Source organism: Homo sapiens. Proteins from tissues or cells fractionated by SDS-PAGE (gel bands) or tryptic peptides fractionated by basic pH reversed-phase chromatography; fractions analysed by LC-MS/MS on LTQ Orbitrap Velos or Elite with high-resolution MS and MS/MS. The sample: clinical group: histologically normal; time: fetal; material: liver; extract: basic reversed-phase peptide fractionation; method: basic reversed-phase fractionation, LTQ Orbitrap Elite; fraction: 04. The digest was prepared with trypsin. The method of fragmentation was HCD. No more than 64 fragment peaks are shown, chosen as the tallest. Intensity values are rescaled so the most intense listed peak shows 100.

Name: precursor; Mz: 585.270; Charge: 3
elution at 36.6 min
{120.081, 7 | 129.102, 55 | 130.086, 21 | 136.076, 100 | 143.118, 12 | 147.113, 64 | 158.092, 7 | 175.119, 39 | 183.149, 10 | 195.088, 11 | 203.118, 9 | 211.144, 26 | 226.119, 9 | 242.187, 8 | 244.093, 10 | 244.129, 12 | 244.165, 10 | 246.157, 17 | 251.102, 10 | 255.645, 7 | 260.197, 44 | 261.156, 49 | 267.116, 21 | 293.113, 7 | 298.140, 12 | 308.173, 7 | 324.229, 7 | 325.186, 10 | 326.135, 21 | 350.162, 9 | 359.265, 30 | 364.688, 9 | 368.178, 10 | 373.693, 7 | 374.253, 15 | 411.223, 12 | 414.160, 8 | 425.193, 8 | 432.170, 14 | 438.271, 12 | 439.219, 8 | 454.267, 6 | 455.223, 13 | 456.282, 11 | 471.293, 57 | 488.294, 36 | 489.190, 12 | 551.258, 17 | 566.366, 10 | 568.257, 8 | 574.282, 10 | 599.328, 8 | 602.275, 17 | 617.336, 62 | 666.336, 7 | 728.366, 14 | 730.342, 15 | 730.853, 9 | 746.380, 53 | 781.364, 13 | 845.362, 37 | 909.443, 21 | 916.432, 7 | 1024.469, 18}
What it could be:
1. M(+15.99)FHGIQDYEENKAR (very high)
PTMs: oxidation on M1
Molecular formula: C75H112N22O25S
Monoisotopic mass: 1752.7890 Da
Share of listed intensity explained: 50%
Protein match: Phytanoyl-CoA dioxygenase, peroxisomal (PHYH, O14832)
Protein's organism: Homo sapiens
Identified fragments: immonium Y 136.076, y(5) 617.336, y(6) 746.380, y(1) 175.119, b(7) 845.362, y(4) 488.294, y(7) 909.443, a(2) 267.116, y(8) 1024.469, y(2) 246.157, b(5) 602.275, y(3) 374.253, y(6)-H2O 728.366, b(3) 432.170, y(7)++ 455.223, b(7)-CH4SO 781.364, b(4) 489.190, int. HG 195.088, int. QD 244.093, a(5) 574.282, y(6)-H2O++ 364.688, b(3)-H2O 414.160, y(9)-NH3++ 568.257, y(5)-H2O 599.328, b(4)-CH4SO 425.193, immonium F 120.081, int. YE 293.113, int. HGI 308.173, b(6)-CH4SO 666.336, y(6)++ 373.693, y(1)-NH3 158.092